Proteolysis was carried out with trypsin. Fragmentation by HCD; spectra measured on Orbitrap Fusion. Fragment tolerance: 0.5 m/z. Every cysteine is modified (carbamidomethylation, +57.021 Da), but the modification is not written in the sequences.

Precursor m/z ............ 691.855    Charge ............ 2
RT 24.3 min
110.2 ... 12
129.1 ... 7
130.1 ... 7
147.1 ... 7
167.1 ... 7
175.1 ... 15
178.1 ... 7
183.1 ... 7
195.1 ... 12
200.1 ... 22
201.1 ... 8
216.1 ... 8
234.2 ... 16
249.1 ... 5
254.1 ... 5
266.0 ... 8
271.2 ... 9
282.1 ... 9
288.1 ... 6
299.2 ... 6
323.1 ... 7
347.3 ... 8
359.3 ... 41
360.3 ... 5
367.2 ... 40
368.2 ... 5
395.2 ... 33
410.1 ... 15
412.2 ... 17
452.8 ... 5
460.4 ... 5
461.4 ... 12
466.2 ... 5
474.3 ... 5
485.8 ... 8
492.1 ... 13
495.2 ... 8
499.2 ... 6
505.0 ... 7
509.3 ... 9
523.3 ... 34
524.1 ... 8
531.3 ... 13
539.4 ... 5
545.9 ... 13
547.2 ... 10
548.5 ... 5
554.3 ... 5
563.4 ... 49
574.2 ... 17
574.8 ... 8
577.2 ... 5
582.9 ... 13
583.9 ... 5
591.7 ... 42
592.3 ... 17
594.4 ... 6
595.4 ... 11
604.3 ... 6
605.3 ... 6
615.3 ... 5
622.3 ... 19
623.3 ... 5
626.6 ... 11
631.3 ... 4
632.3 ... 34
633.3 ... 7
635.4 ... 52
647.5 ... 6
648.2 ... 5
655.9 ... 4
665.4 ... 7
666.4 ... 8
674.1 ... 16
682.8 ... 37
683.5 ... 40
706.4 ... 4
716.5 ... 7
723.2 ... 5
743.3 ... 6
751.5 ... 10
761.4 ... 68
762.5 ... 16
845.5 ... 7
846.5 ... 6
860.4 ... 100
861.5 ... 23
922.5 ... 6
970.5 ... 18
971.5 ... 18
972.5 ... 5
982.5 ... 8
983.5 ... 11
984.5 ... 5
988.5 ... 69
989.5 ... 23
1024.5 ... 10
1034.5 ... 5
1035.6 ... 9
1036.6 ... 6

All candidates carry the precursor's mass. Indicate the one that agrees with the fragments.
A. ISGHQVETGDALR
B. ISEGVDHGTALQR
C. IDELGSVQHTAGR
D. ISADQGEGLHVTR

A; ISGHQVETGDALR. The counts of b and y ions that match are 21 for A, 8 for B, 4 for C and 9 for D.

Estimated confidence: confident, 99%
Marked peaks: 110.2 H immonium; 175.1 y1; 183.1 b2-H2O; 201.1 b2; 271.2 y2-NH3; 359.3 y3; 360.3 y3 iso1; 367.2 a4 or b7-H2O++; 395.2 b4; 474.3 y4; 495.2 a5; 523.3 b5; 524.1 b5 iso1; 531.3 y5; 563.4 y10++; 591.7 y11++; 604.3 b6-H2O; 615.3 y6-NH3; 622.3 b6; 623.3 b6 iso1; 632.3 y6; 633.3 y6 iso1; 635.4 y12++; 682.8 precursor-H2O++; 743.3 y7-H2O; 751.5 b7; 761.4 y7; 762.5 y7 iso1; 860.4 y8; 861.5 y8 iso1; 970.5 y9-H2O; 971.5 y9-NH3; 972.5 y9-NH3 iso1; 988.5 y9; 989.5 y9 iso1; 1024.5 b10